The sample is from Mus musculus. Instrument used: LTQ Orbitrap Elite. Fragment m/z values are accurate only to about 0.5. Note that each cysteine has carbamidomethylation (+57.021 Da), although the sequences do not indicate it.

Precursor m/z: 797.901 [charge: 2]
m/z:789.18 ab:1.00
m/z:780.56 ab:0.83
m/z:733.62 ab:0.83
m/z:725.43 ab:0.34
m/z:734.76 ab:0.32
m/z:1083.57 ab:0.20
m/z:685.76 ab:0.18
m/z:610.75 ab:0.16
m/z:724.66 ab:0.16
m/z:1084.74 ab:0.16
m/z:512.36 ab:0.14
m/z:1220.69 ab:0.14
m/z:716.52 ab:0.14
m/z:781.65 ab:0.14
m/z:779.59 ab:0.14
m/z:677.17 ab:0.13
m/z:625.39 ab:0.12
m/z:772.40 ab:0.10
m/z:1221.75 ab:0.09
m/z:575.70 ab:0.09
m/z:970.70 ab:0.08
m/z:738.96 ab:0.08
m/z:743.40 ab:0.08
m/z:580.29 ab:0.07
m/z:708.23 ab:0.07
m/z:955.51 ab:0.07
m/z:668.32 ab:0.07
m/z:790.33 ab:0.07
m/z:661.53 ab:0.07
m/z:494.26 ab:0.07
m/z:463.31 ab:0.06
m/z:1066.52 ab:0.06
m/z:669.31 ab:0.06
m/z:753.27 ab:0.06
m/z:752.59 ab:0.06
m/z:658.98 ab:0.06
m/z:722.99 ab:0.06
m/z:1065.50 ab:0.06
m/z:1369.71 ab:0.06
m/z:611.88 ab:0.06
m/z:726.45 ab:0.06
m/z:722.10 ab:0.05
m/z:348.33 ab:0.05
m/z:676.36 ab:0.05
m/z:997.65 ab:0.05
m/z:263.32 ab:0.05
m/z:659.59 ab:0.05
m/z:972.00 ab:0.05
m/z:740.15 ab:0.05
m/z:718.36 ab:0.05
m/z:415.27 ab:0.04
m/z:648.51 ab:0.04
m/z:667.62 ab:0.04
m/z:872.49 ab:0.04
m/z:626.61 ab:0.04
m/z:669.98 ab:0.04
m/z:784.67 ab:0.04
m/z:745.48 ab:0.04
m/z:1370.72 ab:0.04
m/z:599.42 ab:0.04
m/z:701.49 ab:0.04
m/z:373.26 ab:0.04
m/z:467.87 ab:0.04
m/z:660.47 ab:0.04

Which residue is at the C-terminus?
Lysine, i.e. K.

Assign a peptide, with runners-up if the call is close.
KPGCHQYVIHNNK (firm)

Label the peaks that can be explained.
415.27 -> a4, 494.26 -> y4-H2O, 512.36 -> y4, 580.29 -> b5, 625.39 -> y5, 685.76 -> y11²⁺, 733.62 -> y12²⁺, 789.18 -> parent-H2O²⁺, 970.70 -> b8, 1065.50 -> b9-H2O, 1066.52 -> b9-NH3, 1083.57 -> b9, 1084.74 -> b9 M+1, 1220.69 -> b10, 1221.75 -> b10 M+1, 1369.71 -> y11, 1370.72 -> y11 M+1

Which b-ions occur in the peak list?
b5, b8, b9 and b10.

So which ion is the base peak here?
m/z 789.18 represents parent-H2O²⁺, namely the whole peptide after loss of water.

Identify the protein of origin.
Insulin receptor (Insr, P15208), residues 298 to 310.